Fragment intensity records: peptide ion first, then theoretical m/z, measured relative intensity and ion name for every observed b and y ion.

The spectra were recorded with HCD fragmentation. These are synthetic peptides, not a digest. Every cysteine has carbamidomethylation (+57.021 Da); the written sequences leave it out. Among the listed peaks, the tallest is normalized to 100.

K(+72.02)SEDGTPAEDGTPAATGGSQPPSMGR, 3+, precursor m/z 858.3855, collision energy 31
175.119=33 y1+;
232.140=10 y2+;
274.136=6 y5++;
288.155=12 b2+;
322.663=40 y6++;
363.181=1 y3+;
386.692=2 y7++;
394.177=4 b7++;
417.198=4 b3+;
450.213=5 y4+;
494.217=3 b9++;
532.225=11 b4+;
537.753=4 y11++;
547.266=24 y5+;
573.272=6 y12++;
589.246=1 b5+;
644.318=100 y6+;
657.317=16 y14++;
690.294=4 b6+;
772.377=8 y7+;
787.347=2 b7+;
857.874=7 b18++;
916.431=11 y9+;
973.452=33 y10+;
987.427=4 b9+;
1021.466=1 y22++;
1074.500=20 y11+;
1102.453=3 b10+;
1145.537=18 y12+;
1159.475=1 b11+;
1216.574=1 y13+;
1260.523=11 b12+;
1313.627=27 y14+;
1428.613=1 b14+;
1600.697=1 b16+

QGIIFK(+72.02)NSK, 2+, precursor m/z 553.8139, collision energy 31
147.113=17 y1+;
186.087=25 b2+;
234.145=15 y2+;
299.171=35 b3+;
348.188=41 y3+;
348.190=41 y5++;
380.224=1 b6++;
404.732=7 y6++;
412.255=1 b4+;
461.274=6 y7++;
489.785=1 y8++;
548.304=50 y4+;
559.324=1 b5+;
695.372=100 y5+;
759.440=2 b6+;
808.456=46 y6+;
873.483=1 b7+;
921.540=9 y7+;
960.515=6 b8+;
978.562=8 y8+

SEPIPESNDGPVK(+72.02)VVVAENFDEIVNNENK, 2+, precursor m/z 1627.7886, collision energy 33
147.113=5 y1+;
217.082=39 b2+;
261.156=34 y2+;
314.135=81 b3+;
390.198=12 y3+;
427.219=10 b4+;
504.241=33 y4+;
618.284=100 y5+;
717.353=80 y6+;
830.437=29 y7+;
959.479=30 y8+;
960.483=23 b18++;
1017.505=6 b19++;
1026.438=5 b10+;
1074.506=23 y9+;
1221.575=16 y10+;
1222.559=19 b12+;
1335.618=19 y11+;
1464.660=19 y12+;
1535.697=36 y13+;
1634.766=21 y14+;
1733.834=16 y15+;
1832.902=6 y16+

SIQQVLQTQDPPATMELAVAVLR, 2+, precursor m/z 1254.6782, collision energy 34
175.119=23 y1+;
201.123=5 b2+;
329.182=12 b3+;
457.241=13 b4+;
458.309=7 y4+;
556.309=16 b5+;
1367.771=100 y13+;
1482.798=7 y14+

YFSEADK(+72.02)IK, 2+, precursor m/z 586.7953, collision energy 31
147.113=11 y1+;
260.197=6 y2+;
311.139=19 b2+;
323.692=1 y5++;
398.171=4 b3+;
431.729=1 y7++;
460.313=10 y3+;
505.264=1 y8++;
527.214=1 b4+;
575.340=9 y4+;
598.251=1 b5+;
646.377=22 y5+;
713.278=1 b6+;
775.420=17 y6+;
862.452=100 y7+;
913.394=1 b7+;
1009.520=17 y8+

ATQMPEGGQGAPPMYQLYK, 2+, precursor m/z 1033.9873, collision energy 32
147.113=35 y1+;
173.092=3 b2+;
301.151=100 b3+;
310.176=18 y2+;
423.260=25 y3+;
432.191=18 b4+;
551.319=6 y4+;
714.382=13 y5+;
715.308=5 b7+;
772.329=1 b8+;
818.395=1 y15++;
942.475=8 y7+;
957.409=1 b10+;
1028.447=7 b11+;
1039.528=62 y8+;
1110.565=13 y9+;
1125.499=1 b12+;
1167.587=14 y10+;
1635.784=18 y15+